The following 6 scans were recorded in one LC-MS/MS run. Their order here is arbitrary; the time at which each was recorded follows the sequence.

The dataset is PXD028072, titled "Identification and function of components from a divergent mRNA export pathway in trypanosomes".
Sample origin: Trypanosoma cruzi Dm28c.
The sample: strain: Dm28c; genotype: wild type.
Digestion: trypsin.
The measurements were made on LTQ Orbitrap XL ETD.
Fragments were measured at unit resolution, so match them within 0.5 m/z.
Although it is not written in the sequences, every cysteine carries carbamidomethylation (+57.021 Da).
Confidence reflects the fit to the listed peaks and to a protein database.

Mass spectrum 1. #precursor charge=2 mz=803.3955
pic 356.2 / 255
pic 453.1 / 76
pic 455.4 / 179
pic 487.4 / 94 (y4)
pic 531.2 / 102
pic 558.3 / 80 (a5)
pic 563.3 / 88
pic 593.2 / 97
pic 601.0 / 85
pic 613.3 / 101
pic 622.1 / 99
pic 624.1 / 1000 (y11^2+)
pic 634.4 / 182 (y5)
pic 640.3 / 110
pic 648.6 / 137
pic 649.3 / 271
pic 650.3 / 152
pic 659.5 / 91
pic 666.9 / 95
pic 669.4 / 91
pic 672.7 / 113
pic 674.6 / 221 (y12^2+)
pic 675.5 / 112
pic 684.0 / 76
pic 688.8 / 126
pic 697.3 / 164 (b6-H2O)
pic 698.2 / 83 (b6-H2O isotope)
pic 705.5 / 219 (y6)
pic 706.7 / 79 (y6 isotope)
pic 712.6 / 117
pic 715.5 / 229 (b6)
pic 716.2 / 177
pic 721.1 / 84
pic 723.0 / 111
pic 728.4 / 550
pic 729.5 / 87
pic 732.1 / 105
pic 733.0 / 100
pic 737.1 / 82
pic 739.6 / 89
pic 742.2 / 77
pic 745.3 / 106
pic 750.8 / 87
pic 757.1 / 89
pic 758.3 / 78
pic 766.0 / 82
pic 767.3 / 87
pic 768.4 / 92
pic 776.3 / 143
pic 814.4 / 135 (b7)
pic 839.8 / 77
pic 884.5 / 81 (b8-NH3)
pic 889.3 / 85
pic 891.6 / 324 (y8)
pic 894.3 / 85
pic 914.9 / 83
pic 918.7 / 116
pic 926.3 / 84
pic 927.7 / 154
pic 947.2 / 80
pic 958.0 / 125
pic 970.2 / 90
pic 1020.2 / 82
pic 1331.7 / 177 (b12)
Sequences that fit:
- (-17.03)-QFTPEEVSAM(+15.99)VLQK	99%
Eluted at 65.1 min

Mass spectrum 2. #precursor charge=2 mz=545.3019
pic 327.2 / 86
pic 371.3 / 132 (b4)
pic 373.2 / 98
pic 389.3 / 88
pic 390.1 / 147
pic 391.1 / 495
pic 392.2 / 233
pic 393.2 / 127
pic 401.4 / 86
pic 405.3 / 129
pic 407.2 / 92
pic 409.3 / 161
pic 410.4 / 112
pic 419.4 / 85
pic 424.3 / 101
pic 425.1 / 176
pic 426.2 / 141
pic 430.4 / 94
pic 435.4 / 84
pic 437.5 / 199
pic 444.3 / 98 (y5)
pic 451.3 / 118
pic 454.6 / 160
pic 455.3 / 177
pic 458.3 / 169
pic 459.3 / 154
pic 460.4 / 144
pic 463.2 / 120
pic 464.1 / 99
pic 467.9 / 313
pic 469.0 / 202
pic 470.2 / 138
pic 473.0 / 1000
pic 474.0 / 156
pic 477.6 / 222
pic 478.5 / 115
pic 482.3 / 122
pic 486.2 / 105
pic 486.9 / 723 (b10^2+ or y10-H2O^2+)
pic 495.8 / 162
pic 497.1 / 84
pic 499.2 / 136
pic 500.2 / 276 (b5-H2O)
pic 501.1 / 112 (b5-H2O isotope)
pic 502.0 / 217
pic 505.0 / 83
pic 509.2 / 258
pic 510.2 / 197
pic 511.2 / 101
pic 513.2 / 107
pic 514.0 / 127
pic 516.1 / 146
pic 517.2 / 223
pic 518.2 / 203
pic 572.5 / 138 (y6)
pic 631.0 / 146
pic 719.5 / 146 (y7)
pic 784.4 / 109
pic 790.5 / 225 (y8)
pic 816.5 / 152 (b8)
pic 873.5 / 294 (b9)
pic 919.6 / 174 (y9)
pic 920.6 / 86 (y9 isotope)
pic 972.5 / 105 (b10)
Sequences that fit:
- VAEAM(+15.99)KGLGVV	99%
Eluted at 34.4 min

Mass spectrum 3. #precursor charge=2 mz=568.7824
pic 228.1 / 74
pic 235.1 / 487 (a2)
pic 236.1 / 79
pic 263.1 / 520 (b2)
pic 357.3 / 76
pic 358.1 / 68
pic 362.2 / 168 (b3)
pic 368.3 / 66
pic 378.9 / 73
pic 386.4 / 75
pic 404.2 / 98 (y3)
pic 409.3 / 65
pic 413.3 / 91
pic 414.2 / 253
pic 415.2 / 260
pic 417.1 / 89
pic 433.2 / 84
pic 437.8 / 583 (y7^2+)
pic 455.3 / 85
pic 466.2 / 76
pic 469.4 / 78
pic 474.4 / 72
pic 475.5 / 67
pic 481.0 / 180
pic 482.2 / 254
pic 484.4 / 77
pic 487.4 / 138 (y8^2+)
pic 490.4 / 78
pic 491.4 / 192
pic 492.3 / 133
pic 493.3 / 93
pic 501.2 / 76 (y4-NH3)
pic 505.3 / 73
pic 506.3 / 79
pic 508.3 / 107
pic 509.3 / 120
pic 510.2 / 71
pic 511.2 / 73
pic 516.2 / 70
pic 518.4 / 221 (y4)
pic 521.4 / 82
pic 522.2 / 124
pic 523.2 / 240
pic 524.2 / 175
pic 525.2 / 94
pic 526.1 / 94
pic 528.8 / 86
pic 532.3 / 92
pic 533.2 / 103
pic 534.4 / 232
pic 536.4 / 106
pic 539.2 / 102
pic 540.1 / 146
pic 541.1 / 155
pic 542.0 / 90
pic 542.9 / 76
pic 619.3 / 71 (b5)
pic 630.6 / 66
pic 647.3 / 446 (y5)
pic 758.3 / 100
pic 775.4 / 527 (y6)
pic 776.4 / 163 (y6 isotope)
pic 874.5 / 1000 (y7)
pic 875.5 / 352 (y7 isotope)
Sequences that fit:
- YVVQENEQK	99%
Eluted at 20.7 min

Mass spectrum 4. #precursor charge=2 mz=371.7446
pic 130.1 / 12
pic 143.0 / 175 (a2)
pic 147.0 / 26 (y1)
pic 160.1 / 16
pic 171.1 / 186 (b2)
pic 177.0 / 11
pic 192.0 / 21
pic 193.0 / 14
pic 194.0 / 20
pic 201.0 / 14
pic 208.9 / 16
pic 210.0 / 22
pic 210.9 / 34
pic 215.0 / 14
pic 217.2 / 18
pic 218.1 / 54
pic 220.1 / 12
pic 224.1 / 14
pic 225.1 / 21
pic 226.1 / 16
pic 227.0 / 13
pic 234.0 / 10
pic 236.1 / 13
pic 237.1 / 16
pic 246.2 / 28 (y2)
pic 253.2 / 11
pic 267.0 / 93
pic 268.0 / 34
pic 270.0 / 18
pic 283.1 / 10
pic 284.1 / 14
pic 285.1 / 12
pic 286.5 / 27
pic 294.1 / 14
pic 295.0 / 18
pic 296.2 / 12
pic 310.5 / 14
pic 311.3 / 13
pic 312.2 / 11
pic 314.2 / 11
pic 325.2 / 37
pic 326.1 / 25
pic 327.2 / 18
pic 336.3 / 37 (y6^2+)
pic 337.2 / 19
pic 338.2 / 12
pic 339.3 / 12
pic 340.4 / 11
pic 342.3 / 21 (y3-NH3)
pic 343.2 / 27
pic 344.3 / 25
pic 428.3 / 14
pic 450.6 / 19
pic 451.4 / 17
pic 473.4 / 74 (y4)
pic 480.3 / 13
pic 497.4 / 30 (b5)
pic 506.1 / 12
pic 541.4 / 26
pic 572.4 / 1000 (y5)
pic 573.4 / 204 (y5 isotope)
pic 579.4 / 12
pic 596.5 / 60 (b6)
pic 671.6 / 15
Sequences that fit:
- AVVNLVK	95%
Eluted at 31.7 min

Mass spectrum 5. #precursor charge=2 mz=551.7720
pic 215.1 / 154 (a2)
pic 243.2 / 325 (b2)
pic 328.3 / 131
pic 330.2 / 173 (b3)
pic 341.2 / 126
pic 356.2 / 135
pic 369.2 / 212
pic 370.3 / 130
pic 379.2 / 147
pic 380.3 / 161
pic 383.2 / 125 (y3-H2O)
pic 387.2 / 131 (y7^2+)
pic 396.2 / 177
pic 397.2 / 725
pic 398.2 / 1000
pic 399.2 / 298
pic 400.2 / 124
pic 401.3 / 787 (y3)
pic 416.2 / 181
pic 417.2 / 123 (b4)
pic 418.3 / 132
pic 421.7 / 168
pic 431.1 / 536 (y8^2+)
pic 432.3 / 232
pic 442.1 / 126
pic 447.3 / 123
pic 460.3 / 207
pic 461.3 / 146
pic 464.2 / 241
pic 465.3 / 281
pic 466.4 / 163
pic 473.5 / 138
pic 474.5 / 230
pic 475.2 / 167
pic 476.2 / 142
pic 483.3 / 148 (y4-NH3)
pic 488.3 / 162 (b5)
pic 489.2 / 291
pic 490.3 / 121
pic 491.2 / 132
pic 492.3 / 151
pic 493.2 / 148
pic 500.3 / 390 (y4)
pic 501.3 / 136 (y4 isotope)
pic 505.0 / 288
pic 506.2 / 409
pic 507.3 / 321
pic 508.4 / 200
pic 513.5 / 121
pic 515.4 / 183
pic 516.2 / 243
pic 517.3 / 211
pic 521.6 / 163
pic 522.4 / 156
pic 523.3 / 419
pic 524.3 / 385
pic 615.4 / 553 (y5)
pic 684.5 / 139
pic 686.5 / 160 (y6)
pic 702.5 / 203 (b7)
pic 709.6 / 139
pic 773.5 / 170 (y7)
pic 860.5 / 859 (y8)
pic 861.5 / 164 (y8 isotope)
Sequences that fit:
- LESSADVPER	99%
Eluted at 25.1 min

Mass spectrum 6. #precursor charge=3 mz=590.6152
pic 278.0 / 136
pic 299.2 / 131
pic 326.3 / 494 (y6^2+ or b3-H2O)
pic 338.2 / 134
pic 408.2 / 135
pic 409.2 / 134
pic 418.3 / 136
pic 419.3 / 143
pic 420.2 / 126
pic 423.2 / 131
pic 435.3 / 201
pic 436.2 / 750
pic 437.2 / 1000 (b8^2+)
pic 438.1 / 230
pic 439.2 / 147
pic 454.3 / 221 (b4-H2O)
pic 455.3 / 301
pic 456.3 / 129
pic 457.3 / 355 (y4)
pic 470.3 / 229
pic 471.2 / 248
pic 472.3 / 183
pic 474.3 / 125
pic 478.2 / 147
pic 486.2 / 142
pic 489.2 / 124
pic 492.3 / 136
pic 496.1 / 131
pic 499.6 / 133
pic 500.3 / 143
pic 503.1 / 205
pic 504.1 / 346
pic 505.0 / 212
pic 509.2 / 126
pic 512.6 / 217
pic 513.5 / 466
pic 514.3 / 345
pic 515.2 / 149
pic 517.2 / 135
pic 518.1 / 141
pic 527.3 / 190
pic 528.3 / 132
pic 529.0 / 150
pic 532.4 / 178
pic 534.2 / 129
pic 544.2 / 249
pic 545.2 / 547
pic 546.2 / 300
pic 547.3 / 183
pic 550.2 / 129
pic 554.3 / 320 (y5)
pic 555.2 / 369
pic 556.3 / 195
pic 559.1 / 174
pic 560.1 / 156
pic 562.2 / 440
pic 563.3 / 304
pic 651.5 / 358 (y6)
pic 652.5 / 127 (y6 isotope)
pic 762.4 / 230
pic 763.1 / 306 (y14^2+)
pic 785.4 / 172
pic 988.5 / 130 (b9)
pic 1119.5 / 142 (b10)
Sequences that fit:
- MIVQGQESDMPPPGQR	99%
Eluted at 35.5 min